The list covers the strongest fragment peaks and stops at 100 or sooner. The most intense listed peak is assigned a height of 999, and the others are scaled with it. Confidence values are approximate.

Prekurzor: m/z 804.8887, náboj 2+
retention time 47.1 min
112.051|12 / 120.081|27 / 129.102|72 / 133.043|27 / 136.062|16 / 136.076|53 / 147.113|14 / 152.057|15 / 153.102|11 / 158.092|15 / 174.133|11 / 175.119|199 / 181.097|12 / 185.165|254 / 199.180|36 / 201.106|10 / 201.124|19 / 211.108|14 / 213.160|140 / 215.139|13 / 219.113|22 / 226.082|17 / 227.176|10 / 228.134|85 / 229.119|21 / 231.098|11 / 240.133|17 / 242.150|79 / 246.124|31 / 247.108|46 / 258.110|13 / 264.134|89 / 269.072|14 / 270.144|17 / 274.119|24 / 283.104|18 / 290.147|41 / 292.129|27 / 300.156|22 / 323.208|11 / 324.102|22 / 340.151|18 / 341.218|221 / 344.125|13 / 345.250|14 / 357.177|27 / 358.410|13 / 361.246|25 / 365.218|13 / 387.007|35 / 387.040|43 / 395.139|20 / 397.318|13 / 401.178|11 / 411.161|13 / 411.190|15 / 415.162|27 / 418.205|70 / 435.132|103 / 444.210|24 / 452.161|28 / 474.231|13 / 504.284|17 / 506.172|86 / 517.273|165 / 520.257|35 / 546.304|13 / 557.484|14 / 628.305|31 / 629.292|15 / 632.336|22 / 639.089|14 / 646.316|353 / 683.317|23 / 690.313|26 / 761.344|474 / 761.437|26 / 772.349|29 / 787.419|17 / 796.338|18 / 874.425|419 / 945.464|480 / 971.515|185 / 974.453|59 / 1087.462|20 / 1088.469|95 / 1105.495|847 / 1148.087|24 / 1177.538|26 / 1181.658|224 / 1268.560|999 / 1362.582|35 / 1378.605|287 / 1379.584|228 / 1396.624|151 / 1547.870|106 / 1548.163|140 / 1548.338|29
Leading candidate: VIQYC[+57.0215]ALDEVQDR (very high)
Explained intensity: 75% | Order not fixed by the main ion series: V1-I2
Ion assignments: {"Imm-C(cam)": 133.043, "Imm-Y": 136.076, "y1-NH3": 158.092, "y1": 175.119, "a2": 185.165, "int LD-CO": 201.124, "b2": 213.160, "int VQ": 228.134, "int LD": 229.119, "int IQ": 242.150, "int QY-CO": 264.134, "y2": 290.147, "int QY": 292.129, "int ALD": 300.156, "b3-H2O": 323.208, "int YC[+57.0215]": 324.102, "b3": 341.218, "int EVQ": 357.177, "int YC[+57.0215]A": 395.139, "y3-NH3": 401.178, "y3": 418.205, "int QYC[+57.0215]": 452.161, "b4": 504.284, "y4": 517.273, "y5-H2O": 628.305, "y5-NH3": 629.292, "y5": 646.316, "y6": 761.344, "y7": 874.425, "y8": 945.464, "y9-NH3": 1088.469, "y9": 1105.495, "y10": 1268.560, "y11-H2O": 1378.605, "y11-NH3": 1379.584, "y11": 1396.624}

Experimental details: Recorded for this sample: organism: Treponema phagedenis; material: cell pellet. The digest was prepared with trypsin. Instrument of acquisition: Q Exactive.